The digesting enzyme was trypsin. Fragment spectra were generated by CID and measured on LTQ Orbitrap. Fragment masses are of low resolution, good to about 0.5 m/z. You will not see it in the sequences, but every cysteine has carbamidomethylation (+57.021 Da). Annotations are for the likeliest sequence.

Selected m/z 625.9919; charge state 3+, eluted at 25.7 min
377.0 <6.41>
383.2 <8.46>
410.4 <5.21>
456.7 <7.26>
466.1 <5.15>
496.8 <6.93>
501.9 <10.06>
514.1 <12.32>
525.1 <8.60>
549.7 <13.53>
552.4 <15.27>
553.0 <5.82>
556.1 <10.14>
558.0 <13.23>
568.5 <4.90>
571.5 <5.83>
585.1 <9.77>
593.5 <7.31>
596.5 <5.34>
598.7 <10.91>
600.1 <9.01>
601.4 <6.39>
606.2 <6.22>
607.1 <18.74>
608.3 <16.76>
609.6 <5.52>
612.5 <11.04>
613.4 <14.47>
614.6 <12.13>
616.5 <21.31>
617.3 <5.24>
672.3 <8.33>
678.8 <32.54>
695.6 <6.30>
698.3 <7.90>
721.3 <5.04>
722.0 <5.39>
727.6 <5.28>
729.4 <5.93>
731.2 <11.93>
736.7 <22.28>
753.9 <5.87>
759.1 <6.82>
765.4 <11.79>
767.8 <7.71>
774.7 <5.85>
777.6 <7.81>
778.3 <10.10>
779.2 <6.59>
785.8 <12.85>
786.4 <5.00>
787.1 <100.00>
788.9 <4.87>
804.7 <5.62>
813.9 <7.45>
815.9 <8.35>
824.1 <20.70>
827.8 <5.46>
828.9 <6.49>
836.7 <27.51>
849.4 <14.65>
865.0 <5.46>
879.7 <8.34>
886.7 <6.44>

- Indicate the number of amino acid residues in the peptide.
  It has 18 residues.

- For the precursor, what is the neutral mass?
  1874.954 Da; that is (m/z − 1.00728) times 3.

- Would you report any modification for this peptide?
  None to report.

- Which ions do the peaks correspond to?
  678.8 is y13++; 736.7 is y14++; 787.1 is y15++; 525.1 is y15+++; 836.7 is y16++; 815.9 is b16++; 672.3 is b7-H2O; 729.4 is b8-H2O

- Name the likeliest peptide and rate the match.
  GFVTDIGGRTSHSAIMAR (confident, 99%)

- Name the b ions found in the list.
  b16.